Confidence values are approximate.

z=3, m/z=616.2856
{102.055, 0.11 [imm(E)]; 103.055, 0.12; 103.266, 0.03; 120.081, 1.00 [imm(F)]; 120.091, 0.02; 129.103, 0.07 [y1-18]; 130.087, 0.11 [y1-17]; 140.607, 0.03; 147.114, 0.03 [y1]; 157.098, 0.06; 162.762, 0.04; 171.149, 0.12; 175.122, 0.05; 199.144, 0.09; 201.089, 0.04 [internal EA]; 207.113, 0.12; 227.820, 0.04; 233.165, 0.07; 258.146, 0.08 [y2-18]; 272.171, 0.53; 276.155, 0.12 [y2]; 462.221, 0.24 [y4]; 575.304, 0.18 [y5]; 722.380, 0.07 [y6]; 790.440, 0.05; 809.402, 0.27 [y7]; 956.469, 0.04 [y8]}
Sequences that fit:
- TTDEMLEAFSFLGEEK: 90%
Mass error: +0.4 ppm; Protein: DNA polymerase III PolC-type (polC, P13267); Location: 773-788; Residues the ladder does not order: T1-A8, G13-E14

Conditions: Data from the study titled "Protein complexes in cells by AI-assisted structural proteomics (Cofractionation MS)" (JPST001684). The material is from Bacillus subtilis subsp. subtilis str. 168. Experimental condition: strain: 168. Proteins were digested with trypsin. What were the spectra measured on? Q Exactive.